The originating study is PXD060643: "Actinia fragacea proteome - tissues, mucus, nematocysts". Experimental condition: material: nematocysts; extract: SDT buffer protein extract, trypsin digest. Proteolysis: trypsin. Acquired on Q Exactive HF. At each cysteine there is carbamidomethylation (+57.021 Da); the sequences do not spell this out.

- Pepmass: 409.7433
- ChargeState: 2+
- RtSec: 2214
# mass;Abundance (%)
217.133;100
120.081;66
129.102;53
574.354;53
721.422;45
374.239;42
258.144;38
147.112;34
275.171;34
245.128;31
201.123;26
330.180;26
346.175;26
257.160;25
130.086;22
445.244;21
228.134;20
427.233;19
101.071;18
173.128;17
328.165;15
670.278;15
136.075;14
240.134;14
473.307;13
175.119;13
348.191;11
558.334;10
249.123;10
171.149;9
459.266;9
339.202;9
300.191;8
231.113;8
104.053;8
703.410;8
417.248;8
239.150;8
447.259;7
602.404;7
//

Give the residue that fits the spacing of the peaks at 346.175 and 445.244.
Measured gap 99.069 versus residue mass 99.068: a match to valine (V).

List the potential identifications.
* PFTVVQK 99%

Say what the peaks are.
101.071: Q immonium, 120.081: F immonium, 129.102: y(1)-H2O, 130.086: y(1)-NH3, 147.112: y(1), 173.128: int(TV-CO), 201.123: int(TV), 217.133: a(2), 228.134: int(VQ), 231.113: int(FT-H2O), 245.128: b(2), 249.123: int(FT), 257.160: y(2)-H2O, 258.144: y(2)-NH3, 275.171: y(2), 300.191: int(TVV), 328.165: b(3)-H2O, 330.180: int(FTV-H2O), 346.175: b(3), 348.191: int(FTV), 374.239: y(3), 417.248: a(4), 427.233: b(4)-H2O, 445.244: b(4), 447.259: int(FTVV), 473.307: y(4), 574.354: y(5), 703.410: y(6)-H2O, 721.422: y(6)

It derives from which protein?
Tauropine dehydrogenase-like (LOC116298753, A0A6P8I762, Actinia tenebrosa), residues 185 to 191 (not unique: other genes encoding it, 2).